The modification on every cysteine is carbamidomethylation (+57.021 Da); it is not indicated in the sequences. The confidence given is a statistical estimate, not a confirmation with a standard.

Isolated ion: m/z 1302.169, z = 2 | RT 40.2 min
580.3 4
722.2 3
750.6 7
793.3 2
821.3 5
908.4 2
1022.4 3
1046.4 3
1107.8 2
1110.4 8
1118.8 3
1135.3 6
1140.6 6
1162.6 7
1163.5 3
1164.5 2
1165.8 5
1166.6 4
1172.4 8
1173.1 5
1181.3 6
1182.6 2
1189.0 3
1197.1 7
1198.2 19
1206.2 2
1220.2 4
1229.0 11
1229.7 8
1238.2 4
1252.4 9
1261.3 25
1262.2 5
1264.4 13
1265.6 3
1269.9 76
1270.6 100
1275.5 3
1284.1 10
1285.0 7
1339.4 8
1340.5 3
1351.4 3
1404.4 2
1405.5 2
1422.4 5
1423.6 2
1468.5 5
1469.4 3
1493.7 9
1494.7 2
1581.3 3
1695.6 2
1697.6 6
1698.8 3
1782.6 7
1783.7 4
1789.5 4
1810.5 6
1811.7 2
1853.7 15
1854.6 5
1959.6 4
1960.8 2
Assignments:
y9 1110.4
y10 1181.3
y11 1252.4
y12 1339.4
y13 1468.5
y15 1695.6
y17 1853.7
y23^2+ 1198.2
b9 821.3
b11 1022.4
b12 1135.3
b13 1264.4
b14 1351.4
b15 1422.4
b16 1493.7
b18 1697.6
b24^2+ 1229.0
b15-H2O 1404.4
b15-NH3 1405.5
a8 722.2
b13 M+1 1265.6
y12 M+1 1340.5
b15 M+1 1423.6
y13 M+1 1469.4
b16 M+1 1494.7
b18 M+1 1698.8
y17 M+1 1854.6
Peptide: AHASNVGIASNLESAAGFLM(+15.99)EKEIK (confidence 99%)
Mods: oxidation on M20
Molecular formula: C112H183N31O38S
Calculated monoisotopic mass: 2602.3061 Da
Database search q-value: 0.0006
Observed mass: 2602.323 Da

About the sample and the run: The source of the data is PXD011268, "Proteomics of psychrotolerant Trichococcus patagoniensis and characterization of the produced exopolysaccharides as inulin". Sample from Trichococcus patagoniensis. The sample: strain: DSM 18806T; material: cells; treatment: growth at 0 °C; extract: French press lysate, in-gel tryptic digest; fraction: gel slice c. Cleaved with trypsin. MS instrument: LTQ Orbitrap | fragmentation: CID. Fragment masses are of low resolution, good to about 0.5 m/z.